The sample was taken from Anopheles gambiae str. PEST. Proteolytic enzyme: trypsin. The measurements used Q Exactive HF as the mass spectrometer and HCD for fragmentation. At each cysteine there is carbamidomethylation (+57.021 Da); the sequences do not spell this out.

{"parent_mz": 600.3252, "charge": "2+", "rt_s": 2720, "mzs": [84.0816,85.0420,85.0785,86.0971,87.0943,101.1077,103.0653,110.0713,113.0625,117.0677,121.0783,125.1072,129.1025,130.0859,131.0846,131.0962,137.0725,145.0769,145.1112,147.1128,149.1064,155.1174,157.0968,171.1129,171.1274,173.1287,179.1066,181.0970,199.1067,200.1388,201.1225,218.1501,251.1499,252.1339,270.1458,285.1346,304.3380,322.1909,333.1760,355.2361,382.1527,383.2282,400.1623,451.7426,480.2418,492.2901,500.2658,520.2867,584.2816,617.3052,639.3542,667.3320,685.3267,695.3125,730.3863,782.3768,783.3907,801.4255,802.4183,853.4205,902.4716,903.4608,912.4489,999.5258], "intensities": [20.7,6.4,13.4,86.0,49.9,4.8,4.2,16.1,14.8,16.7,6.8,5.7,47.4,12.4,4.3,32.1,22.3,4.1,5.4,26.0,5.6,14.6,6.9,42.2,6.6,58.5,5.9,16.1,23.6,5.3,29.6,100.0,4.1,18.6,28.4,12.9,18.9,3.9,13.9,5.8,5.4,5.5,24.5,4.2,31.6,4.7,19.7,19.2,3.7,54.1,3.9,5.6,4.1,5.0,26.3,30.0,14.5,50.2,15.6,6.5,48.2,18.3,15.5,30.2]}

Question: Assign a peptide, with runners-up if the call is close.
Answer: LSPTAIHFDAK
ID confidence: 0.99
Could also be: n/a

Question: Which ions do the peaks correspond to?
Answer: {"147.1128": "y1", "218.1501": "y2", "333.1760": "y3", "480.2418": "y4", "617.3052": "y5", "730.3863": "y6", "801.4255": "y7", "902.4716": "y8", "451.7426": "y8++", "999.5258": "y9", "500.2658": "y9++", "201.1225": "b2", "129.1025": "y1-H2O", "130.0859": "y1-NH3", "200.1388": "y2-H2O", "173.1287": "a2", "171.1129": "internal PT-CO", "181.0970": "internal PT-H2O", "199.1067": "internal PT", "251.1499": "internal IH", "252.1339": "internal PTA-H2O", "270.1458": "internal PTA", "285.1346": "internal HF", "383.2282": "internal PTAI", "400.1623": "internal HFD", "520.2867": "internal PTAIH", "84.0816": "imm(K-NH3)", "86.0971": "imm(L/I)", "101.1077": "imm(K)", "110.0713": "imm(H)"}

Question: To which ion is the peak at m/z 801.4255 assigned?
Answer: Peak at m/z 801.4255, assigned y7: the last 7 residues (AIHFDAK), charge 1+.

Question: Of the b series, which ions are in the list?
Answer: b2.